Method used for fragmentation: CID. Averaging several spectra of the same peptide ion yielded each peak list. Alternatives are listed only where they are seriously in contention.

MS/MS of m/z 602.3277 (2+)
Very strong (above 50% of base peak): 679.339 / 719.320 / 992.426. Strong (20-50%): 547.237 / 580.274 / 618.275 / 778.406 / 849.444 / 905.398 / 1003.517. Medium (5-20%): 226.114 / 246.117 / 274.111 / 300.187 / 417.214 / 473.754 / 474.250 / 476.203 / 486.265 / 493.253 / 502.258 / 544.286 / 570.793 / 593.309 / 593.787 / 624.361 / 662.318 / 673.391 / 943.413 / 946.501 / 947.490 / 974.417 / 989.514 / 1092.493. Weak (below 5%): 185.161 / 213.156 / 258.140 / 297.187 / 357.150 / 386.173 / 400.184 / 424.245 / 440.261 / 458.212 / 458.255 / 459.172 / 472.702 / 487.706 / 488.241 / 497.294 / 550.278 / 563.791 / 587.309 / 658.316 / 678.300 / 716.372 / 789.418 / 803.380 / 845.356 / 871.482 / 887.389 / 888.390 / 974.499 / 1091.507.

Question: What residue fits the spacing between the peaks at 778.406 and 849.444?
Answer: Gap 71.038: alanine (A), residue mass 71.037.

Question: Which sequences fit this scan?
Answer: SLGPAVVYNQR (0.99)

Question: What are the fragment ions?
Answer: internal GPA (226.114), b3 (258.140), y3-NH3 (400.184), y3 (417.214), y8^2+ (473.754), y8^2+ isotope (474.250), y9^2+ (502.258), y4 (580.274), precursor-H2O^2+ (593.309), b7 (624.361), y5-NH3 (662.318), y5 (679.339), y6 (778.406), y7 (849.444), y8 (946.501), y8 isotope (947.490), y9 (1003.517)

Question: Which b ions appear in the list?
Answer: b3 and b7.

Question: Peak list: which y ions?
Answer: y3, y4, y5, y6, y7, y8 and y9.

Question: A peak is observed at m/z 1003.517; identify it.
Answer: That peak, m/z 1003.517, is y9: the last 9 residues (GPAVVYNQR), charge 1+.